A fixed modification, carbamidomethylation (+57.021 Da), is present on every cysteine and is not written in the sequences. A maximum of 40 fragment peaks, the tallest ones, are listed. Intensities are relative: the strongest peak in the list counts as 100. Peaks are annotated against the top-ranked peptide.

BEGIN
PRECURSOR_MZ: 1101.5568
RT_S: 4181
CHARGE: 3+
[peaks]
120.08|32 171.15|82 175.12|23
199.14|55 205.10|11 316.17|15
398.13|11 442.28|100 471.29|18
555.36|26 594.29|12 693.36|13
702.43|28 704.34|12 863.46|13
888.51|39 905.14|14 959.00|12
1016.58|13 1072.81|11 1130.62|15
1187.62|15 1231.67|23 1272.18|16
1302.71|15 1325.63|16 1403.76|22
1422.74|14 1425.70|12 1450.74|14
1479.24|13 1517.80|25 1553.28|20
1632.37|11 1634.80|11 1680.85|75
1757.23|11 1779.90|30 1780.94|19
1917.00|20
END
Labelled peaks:
- y1, 175.12
- y4, 442.28
- y5, 555.36
- y6, 702.43
- y7, 888.51
- y8, 1016.58
- y9, 1130.62
- y10, 1231.67
- y11, 1302.71
- y12, 1403.76
- y13, 1517.80
- y14, 1680.85
- y15, 1779.90
- y16, 1917.00
- y16^2, 959.00
- y22^2, 1272.18
- y26^2, 1450.74
- y27^2, 1479.24
- b2, 199.14
- y12-18^2, 693.36
- a2, 171.15
- internal-FG, 205.10
- immonium F, 120.08
Suggested sequence: VVFGGGNEGIVDELHVYNTATNQWFIPAVR
Confidence: confident, 99%
Could also be: nothing close
Modified residues: none; Error: -1.0 ppm; Matched intensity: 75%; Bond coverage: 18 of 29; Order taken from the database: G5-E8, G9-L14, P27-V29

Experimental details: The sample comes from Homo sapiens. Sample details: clinical group: histologically normal; time: adult; material: monocytes; extract: basic reversed-phase peptide fractionation; method: basic reversed-phase fractionation, LTQ Orbitrap Elite; fraction: 05. Fragmentation = HCD.